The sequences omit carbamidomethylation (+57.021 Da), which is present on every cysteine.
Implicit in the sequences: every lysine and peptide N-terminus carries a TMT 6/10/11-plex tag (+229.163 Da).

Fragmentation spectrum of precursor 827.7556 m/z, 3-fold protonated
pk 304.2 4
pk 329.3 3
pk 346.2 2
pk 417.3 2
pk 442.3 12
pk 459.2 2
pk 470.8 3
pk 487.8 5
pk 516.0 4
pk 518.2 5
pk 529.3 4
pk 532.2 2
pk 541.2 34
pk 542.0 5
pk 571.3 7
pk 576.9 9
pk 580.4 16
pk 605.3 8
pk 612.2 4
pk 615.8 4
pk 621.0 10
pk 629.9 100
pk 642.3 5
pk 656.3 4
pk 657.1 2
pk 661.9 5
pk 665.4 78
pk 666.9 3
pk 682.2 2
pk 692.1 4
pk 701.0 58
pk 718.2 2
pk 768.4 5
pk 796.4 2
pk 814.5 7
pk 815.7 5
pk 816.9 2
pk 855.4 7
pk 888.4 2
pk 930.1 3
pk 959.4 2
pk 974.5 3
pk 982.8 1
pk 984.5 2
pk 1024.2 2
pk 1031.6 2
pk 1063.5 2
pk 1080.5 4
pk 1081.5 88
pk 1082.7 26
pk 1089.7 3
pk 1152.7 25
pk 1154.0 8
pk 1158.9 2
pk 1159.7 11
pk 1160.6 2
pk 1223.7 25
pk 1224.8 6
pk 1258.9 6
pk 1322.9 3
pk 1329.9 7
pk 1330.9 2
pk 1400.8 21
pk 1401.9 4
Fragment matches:
304.2 → y2
417.3 → y3
518.2 → y4
605.3 → y5
768.4 → y6
855.4 → y7
984.5 → y8
1081.5 → y9
541.2 → y9(2+)
1152.7 → y10
576.9 → y10(2+)
1223.7 → y11
661.9 → y12(2+)
329.3 → b1
442.3 → b2
529.3 → b3
642.3 → b4
814.5 → b6
974.5 → b7
1031.6 → b8
1159.7 → b9
580.4 → b9(2+)
1258.9 → b10
629.9 → b10(2+)
1329.9 → b11
665.4 → b11(2+)
1400.8 → b12
701.0 → b12(2+)
1089.7 → b19(2+)
1154.0 → b20(2+)
1063.5 → y9-H2O
621.0 → b10-H2O(2+)
656.3 → b11-H2O(2+)
930.1 → b16-H2O(2+)
1024.2 → b18-H2O(2+)
1080.5 → b19-H2O(2+)
815.7 → b6 iso1
1082.7 → y9 iso1
1160.6 → b9 iso1
1224.8 → y11 iso1
1330.9 → b11 iso1
1401.9 → b12 iso1
Candidate peptides:
#1 VLSLGDCGQVAAPESYSTLER (firm)
Formula: C103[13C]4H174N27[15N]O37S
Error: +1.2 ppm
Bond coverage: 19 of 20
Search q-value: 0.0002
Protein match: Flavo-diiron protein FprA1 (PAPYR_9608, A0ABQ8UF57)
Order taken from the database: G5-D6

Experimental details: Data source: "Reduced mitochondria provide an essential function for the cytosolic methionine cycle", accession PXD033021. Origin (species): Paratrimastix pyriformis. Recorded for this sample: material: cells; tmt channels: differential centrifugation subcellular fractions (LOPIT). The enzyme used for digestion was trypsin. Spectra were recorded on Orbitrap Fusion using CID fragmentation. Fragment tolerance: 0.5 m/z.